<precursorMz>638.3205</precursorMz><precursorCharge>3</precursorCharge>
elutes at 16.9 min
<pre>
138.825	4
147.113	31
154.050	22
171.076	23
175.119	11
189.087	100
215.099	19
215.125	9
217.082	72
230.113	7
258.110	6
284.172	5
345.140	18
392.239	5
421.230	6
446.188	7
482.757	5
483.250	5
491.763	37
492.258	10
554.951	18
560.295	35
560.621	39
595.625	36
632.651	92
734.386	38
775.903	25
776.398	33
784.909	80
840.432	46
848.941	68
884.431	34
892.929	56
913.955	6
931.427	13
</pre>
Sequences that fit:
1) SEQTKEIDREREQHK, highly likely, 90%
Modified residues: none; Calculated mass: 1911.9399 Da; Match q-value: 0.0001; Source protein: Transcription elongation regulator 1 (Tcerg1, Q8CGF7); Protein positions: 883-897; Neutral mass: 1911.940 Da; Order taken from the database: S1-E2, K5-D8, R9-Q13
Fragment annotation: y1 (147.113), a2 (189.087), b2 (217.082), int QT (230.113), int EQ (258.110), y2 (284.172), b3 (345.140), b4 (446.188), y7-H2O^2 (482.757), y7-NH3^2 (483.250), y7^2 (491.763), precursor-NH3^3 (632.651), y11^2 (734.386), y12-H2O^2 (775.903), y12-NH3^2 (776.398), y12^2 (784.909), y13-NH3^2 (840.432), y13^2 (848.941), b8 (931.427)

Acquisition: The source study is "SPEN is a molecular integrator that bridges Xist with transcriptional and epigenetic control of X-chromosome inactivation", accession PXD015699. The origin of the sample is Mus musculus. Proteins were cut into peptides with trypsin. Acquisition details: instrument Q Exactive HF-X, fragmentation HCD.